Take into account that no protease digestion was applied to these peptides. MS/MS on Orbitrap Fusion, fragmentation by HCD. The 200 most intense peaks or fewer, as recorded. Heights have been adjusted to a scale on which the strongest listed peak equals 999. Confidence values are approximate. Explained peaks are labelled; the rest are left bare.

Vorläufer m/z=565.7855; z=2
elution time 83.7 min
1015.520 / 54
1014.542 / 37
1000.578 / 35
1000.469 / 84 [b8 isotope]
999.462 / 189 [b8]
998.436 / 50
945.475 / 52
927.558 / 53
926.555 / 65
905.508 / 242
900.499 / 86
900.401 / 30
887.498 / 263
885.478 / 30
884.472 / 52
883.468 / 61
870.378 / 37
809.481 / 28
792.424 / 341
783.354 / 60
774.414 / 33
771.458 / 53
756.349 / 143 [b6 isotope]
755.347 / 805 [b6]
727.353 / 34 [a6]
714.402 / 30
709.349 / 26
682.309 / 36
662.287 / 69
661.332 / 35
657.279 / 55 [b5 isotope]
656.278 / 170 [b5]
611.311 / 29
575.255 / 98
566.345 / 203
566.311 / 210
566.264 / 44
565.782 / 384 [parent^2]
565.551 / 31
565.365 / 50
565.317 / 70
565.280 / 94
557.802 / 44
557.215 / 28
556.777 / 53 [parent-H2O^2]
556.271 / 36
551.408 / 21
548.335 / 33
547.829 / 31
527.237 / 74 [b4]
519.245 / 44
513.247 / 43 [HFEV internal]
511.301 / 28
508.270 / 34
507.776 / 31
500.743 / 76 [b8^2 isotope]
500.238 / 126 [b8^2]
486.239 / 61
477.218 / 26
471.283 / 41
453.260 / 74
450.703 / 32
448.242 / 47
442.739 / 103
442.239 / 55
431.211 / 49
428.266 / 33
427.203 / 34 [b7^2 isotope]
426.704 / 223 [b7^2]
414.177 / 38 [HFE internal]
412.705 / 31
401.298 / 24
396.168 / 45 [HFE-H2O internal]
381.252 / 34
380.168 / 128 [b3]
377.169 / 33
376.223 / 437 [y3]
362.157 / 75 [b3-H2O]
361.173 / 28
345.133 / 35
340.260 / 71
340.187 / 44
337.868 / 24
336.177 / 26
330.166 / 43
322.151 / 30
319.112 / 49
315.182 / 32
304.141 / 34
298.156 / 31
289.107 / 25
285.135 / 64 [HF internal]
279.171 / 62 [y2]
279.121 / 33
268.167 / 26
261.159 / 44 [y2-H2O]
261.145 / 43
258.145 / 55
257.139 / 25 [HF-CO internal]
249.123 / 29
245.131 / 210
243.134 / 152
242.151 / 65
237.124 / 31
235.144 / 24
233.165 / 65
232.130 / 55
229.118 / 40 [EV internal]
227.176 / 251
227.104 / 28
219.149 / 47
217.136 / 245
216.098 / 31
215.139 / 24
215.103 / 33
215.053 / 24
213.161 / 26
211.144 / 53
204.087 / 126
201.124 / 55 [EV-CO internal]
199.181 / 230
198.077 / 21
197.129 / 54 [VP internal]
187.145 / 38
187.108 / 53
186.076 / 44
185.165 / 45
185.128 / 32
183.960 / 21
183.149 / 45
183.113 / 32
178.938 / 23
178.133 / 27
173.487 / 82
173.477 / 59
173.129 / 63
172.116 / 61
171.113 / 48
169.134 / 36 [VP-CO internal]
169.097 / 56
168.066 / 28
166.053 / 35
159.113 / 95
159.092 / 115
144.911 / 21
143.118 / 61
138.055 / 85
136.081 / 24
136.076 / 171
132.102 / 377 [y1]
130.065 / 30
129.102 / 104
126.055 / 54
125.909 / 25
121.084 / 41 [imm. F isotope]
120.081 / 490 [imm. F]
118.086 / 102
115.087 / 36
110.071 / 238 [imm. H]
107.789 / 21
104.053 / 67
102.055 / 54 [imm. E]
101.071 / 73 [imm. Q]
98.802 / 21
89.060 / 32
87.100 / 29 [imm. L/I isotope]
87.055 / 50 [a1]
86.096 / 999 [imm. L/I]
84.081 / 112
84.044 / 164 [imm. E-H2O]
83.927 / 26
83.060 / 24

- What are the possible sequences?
  NQHFEVPFI
Chance of being right: 0.99
Another precursor seems to contribute: MLWKLVENV, 2+, precursor 566.32. Ions: y1 118.086, y2 232.130, b2 245.131, y3 361.173, b3 431.211, b6 771.458, y7 887.498, b7 900.499, y8 1000.578, b8 1014.542